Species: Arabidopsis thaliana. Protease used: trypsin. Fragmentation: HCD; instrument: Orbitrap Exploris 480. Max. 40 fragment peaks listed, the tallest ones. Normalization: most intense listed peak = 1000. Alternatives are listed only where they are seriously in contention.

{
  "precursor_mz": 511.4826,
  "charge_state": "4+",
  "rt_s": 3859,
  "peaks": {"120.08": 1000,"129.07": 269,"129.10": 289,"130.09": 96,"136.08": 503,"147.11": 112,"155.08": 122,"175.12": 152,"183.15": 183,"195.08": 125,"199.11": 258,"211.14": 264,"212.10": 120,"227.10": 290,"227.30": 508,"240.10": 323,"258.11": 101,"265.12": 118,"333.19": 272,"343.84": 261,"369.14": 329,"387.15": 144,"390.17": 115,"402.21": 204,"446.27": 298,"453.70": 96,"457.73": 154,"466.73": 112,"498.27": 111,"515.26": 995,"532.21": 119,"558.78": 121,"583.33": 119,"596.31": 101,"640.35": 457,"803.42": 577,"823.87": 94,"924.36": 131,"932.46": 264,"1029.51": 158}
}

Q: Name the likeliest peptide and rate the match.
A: EQEYFETSPEYGHLASR (prob. 99%)

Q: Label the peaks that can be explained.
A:
* 120.08 = imm F
* 136.08 = imm Y
* 175.12 = y1
* 199.11 = PE-CO internal
* 227.10 = PE internal
* 240.10 = b2-H2O
* 258.11 = b2
* 333.19 = y3
* 343.84 = y9+++
* 369.14 = b3-H2O
* 387.15 = b3
* 390.17 = PEY internal
* 402.21 = y7++
* 446.27 = y4
* 457.73 = y8-H2O++
* 466.73 = y8++
* 515.26 = y9++
* 532.21 = b4-H2O
* 558.78 = y10++
* 583.33 = y5
* 640.35 = y6
* 803.42 = y7
* 932.46 = y8
* 1029.51 = y9

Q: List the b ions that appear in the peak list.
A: b2 and b3.

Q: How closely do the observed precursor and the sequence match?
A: Referenced to the computed m/z of 511.4827, the error is -0.2 ppm.